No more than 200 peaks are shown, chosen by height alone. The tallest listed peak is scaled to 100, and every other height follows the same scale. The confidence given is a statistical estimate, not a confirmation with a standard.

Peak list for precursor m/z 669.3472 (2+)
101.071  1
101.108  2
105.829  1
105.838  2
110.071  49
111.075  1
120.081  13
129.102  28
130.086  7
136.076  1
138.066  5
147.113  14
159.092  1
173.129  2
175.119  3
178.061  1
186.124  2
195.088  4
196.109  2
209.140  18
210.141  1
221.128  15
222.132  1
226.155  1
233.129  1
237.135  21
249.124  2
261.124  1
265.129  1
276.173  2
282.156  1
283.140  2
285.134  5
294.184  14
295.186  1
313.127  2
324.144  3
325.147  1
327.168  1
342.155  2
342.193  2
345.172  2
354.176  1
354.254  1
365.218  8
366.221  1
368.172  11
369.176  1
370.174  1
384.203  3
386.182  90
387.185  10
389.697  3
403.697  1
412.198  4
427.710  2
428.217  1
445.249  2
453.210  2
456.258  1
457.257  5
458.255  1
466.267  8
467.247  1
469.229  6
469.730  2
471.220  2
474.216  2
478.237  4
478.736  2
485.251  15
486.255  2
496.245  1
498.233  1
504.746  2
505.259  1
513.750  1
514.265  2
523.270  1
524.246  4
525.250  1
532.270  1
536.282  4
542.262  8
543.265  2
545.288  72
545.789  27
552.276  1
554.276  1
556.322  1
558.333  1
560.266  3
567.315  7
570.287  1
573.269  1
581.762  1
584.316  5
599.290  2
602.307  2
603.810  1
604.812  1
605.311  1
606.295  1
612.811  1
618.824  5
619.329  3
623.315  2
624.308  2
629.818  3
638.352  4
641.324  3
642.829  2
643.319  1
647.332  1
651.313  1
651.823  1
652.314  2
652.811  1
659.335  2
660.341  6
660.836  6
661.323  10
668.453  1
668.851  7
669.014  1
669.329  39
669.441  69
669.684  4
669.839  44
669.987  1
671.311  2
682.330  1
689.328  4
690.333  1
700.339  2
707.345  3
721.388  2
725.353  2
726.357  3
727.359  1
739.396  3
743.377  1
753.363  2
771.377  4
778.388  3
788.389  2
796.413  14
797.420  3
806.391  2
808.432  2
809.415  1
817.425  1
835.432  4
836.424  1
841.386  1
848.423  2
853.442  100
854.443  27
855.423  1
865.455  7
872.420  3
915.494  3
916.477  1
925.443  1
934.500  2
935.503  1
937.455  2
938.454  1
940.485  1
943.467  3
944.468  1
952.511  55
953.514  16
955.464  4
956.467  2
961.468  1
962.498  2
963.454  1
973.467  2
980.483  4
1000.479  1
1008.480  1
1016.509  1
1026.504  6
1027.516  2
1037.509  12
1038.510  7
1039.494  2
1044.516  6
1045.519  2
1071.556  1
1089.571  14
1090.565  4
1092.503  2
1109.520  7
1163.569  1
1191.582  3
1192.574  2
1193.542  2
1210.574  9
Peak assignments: 101.108 (immonium K); 110.071 (immonium H); 111.075 (immonium H isotope); 120.081 (immonium F); 129.102 (y1-H2O); 130.086 (y1-NH3); 147.113 (y1); 209.140 (int(HV-CO)); 210.141 (int(HV-CO) isotope); 221.128 (a2); 222.132 (a2 isotope); 237.135 (int(HV)); 249.124 (b2); 285.134 (int(FH)); 294.184 (y2); 295.186 (y2 isotope); 365.218 (y3); 366.221 (y3 isotope); 368.172 (b3-H2O); 369.176 (b3-H2O isotope); 384.203 (int(FHV)); 386.182 (b3); 387.185 (b3 isotope); 427.710 (b9-H2O^2); 457.257 (a4); 466.267 (y4); 478.237 (b10-H2O^2); 478.736 (b10-H2O^2 isotope); 485.251 (b4); 486.255 (b4 isotope); 513.750 (b11-H2O^2); 536.282 (y11-H2O^2); 545.288 (y11^2); 545.789 (y11^2 isotope); 567.315 (y5); 599.290 (b6); 618.824 (y12^2); 619.329 (y12^2 isotope); 638.352 (y6); 660.341 (parent-H2O^2); 682.330 (b7-H2O); 700.339 (b7); 721.388 (y7-H2O); 739.396 (y7); 753.363 (b8-H2O); 771.377 (b8); 796.413 (y8); 797.420 (y8 isotope); 835.432 (y9-H2O); 836.424 (y9-NH3); 853.442 (y9); 854.443 (y9 isotope); 872.420 (b9); 934.500 (y10-H2O); 935.503 (y10-H2O isotope); 952.511 (y10); 953.514 (y10 isotope); 955.464 (b10-H2O); 956.467 (b10-H2O isotope); 973.467 (b10); 1026.504 (b11-H2O); 1027.516 (b11-H2O isotope); 1044.516 (b11); 1045.519 (b11 isotope); 1071.556 (y11-H2O); 1089.571 (y11); 1090.565 (y11 isotope); 1191.582 (b12)
Putative IDs:
- TFHVGGTATTAFK [99%]
Mods: none; Chemical formula: C61H92N16O18; Calculated monoisotopic mass: 1336.6776 Da; Bond coverage: 12 of 12; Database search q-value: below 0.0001; Precursor neutral mass: 1336.680 Da

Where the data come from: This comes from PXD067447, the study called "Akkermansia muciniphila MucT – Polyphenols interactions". Organism(s): Akkermansia muciniphila ATCC BAA-835. Conditions of this sample: strain: MucT (ATCC BAA-835); material: cells; medium: basal medium; treatment: vehicle control; time: 21 h. Protease used: trypsin. Run on Orbitrap Exploris 480, fragmented with HCD.